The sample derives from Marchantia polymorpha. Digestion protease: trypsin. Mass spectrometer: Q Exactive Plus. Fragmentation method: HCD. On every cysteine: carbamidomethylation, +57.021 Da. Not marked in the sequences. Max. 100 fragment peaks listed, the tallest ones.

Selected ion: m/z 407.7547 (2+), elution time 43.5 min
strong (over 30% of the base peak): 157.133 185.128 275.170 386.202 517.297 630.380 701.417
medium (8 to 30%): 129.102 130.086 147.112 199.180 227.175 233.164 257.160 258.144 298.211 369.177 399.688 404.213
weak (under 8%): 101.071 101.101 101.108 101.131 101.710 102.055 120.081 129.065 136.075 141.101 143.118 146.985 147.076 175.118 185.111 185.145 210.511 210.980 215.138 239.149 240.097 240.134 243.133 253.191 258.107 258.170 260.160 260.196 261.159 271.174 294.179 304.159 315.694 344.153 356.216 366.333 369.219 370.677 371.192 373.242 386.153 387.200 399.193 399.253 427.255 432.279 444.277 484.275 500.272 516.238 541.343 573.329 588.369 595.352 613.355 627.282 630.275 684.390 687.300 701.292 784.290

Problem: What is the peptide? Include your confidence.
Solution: LALIEQK (confidence 0.99)

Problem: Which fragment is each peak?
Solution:
mz,ion
147.112,y1+
275.170,y2+
404.213,y3+
517.297,y4+
630.380,y5+
315.694,y5++
701.417,y6+
185.128,b2+
298.211,b3+
129.102,y1-H2O+
130.086,y1-NH3+
257.160,y2-H2O+
258.144,y2-NH3+
386.202,y3-H2O+
500.272,y4-NH3+
613.355,y5-NH3+
684.390,y6-NH3+
157.133,a2+
199.180,int(LI-CO)
215.138,int(IE-CO)
227.175,int(LI)
240.097,int(EQ-H2O)
243.133,int(IE)
258.107,int(EQ)
356.216,int(LIE)
371.192,int(IEQ)
427.255,int(ALIE)
484.275,int(LIEQ)
101.071,imm(Q)
101.108,imm(K)
102.055,imm(E)

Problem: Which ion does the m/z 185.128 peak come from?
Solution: m/z 185.128: b2+, the first 2 residues (LA), charge 1+.

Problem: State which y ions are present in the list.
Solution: y1, y2, y3, y4, y5 and y6.

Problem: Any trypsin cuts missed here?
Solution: No, none.